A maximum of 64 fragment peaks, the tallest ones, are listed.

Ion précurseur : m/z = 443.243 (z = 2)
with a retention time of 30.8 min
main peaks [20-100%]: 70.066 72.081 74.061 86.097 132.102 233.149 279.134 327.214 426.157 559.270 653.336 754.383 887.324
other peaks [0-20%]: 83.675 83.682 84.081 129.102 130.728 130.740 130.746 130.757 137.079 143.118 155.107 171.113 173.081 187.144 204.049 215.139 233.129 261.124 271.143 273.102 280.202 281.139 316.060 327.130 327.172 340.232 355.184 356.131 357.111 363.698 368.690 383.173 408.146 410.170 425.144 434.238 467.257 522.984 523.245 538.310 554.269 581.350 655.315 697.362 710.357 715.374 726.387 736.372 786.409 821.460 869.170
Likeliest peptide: VARPGGDTI
Posterior probability: 99%
Alternatives: none close
PTMs: none | Matched intensity: 66% | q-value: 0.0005 | Protein match: Adenosine 5'-monophosphoramidase HINT1 (HINT1, P49773) | Species: Homo sapiens | Residues the ladder does not order: P4-G6
Fragment annotation:
P immonium: 70.066
V immonium: 72.081
T immonium: 74.061
L/I immonium: 86.097
y1+: 132.102
a2+: 143.118
b2+: 171.113
y2-H2O+: 215.139
y2+: 233.149
internal-PGGD: 327.130
b7++: 327.172
b3+: 327.214
b8-H2O++: 368.690
parent-H2O++: 434.238
b6+: 538.310
y6+: 559.270
b7+: 653.336
y7-H2O+: 697.362
y7+: 715.374
a8+: 726.387
b8-H2O+: 736.372
b8+: 754.383
y8+: 786.409

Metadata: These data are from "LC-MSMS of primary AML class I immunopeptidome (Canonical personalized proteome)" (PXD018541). Biological source: Homo sapiens. Conditions of this sample: material: leukemic blasts; clinical group: acute myeloid leukemia; extract: MHC class I peptides. The peptides under study were measured in the absence of a protease digestion step. Instrument: Q Exactive HF.